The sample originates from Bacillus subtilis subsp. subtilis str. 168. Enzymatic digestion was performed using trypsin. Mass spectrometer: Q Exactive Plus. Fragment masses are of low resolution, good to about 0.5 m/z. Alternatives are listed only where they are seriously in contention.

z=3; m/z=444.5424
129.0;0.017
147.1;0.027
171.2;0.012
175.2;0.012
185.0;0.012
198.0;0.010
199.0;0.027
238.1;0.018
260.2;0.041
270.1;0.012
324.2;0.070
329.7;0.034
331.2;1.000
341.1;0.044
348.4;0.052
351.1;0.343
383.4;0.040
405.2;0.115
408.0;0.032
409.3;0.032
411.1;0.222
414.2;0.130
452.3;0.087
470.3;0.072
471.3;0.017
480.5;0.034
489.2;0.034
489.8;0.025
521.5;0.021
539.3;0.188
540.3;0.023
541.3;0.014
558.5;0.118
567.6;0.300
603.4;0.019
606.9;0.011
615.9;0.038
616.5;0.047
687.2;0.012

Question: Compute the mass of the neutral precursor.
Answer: The value is 1330.605 Da, the product of (m/z − 1.00728) and 3.

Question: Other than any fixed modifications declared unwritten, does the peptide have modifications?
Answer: No reportable modification.

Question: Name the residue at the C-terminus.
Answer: Residue: arginine (R).

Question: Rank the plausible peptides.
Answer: TPGVDWHSGYGR
Probability: 99%

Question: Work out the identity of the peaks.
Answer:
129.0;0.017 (unassigned)
147.1;0.027 (unassigned)
171.2;0.012 (unassigned)
175.2;0.012 (unassigned)
185.0;0.012 (unassigned)
198.0;0.010 (unassigned)
199.0;0.027 (b2)
238.1;0.018 (unassigned)
260.2;0.041 (unassigned)
270.1;0.012 (unassigned)
324.2;0.070 (unassigned)
329.7;0.034 (y6-18^2)
331.2;1.000 (unassigned)
341.1;0.044 (unassigned)
348.4;0.052 (unassigned)
351.1;0.343 (unassigned)
383.4;0.040 (unassigned)
405.2;0.115 (unassigned)
408.0;0.032 (unassigned)
409.3;0.032 (unassigned)
411.1;0.222 (y11^3)
414.2;0.130 (unassigned)
452.3;0.087 (y4)
470.3;0.072 (b5)
471.3;0.017 (b5 iso1)
480.5;0.034 (unassigned)
489.2;0.034 (y8^2)
489.8;0.025 (unassigned)
521.5;0.021 (unassigned)
539.3;0.188 (y5)
540.3;0.023 (y5 iso1)
541.3;0.014 (unassigned)
558.5;0.118 (y10-18^2)
567.6;0.300 (y10^2)
603.4;0.019 (unassigned)
606.9;0.011 (unassigned)
615.9;0.038 (y11^2)
616.5;0.047 (unassigned)
687.2;0.012 (unassigned)

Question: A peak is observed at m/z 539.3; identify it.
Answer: m/z: 539.3 | Ion: y5 | Description: the last 5 residues (SGYGR), charge 1+